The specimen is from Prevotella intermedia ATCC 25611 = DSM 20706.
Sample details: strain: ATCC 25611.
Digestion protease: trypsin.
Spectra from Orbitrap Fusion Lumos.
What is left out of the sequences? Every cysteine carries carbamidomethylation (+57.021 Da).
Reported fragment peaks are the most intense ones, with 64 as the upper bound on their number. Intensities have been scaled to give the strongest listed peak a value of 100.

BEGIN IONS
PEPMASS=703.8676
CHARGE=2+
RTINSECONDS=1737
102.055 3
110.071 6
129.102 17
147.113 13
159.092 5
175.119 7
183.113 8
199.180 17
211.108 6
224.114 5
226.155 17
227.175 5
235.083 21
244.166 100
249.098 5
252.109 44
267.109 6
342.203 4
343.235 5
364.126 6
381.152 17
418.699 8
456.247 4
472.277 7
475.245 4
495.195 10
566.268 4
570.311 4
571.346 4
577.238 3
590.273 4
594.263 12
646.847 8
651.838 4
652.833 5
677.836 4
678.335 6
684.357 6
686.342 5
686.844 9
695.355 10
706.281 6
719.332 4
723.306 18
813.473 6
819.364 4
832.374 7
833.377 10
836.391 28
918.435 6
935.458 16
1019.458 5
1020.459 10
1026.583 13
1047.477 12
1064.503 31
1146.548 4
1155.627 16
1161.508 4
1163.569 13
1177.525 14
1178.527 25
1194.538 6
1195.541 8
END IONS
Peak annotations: nothing assigned
Top hit: no confident match
Measured neutral mass: 1405.721 Da